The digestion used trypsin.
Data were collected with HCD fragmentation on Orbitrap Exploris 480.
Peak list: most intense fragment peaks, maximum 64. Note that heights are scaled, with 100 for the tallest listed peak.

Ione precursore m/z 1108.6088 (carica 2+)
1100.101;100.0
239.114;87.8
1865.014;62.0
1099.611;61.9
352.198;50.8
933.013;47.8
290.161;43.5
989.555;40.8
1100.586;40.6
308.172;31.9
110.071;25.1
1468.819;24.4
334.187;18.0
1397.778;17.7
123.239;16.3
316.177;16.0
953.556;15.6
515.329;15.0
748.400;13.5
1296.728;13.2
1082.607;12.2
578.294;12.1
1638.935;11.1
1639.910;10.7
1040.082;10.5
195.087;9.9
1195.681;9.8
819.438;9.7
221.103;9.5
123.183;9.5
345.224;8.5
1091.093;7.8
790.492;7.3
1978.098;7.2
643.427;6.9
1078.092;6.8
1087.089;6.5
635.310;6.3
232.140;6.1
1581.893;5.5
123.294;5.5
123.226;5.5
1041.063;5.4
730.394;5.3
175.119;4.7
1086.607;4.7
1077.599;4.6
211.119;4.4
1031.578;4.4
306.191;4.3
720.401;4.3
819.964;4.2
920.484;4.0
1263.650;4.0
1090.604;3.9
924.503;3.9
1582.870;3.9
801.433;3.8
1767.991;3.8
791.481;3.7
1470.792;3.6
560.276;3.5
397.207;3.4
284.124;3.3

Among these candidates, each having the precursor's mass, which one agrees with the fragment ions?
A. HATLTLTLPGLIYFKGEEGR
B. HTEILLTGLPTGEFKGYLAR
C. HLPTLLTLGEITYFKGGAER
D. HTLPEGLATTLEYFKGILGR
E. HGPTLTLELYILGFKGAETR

D.

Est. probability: 0.99
Marked peaks:
175.12 → y1
232.14 → y2
345.22 → y3
515.33 → y5
643.43 → y6
790.49 → y7
953.56 → y8
1082.61 → y9
1195.68 → y10
1296.73 → y11
1397.78 → y12
1468.82 → y13
1581.89 → y14
1638.94 → y15
819.96 → y15²⁺
1865.01 → y17
933.01 → y17²⁺
1978.10 → y18
989.56 → y18²⁺
1040.08 → y19²⁺
239.11 → b2
352.20 → b3
578.29 → b5
635.31 → b6
748.40 → b7
819.44 → b8
920.48 → b9
1263.65 → b12
924.50 → y17-NH3²⁺
221.10 → b2-H2O
334.19 → b3-H2O
560.28 → b5-H2O
730.39 → b7-H2O
801.43 → b8-H2O
211.12 → a2
720.40 → a7
1099.61 → precursor-H2O²⁺
1100.10 → precursor-NH3²⁺
284.12 → internal PEG
397.21 → internal LPEG
110.07 → immonium H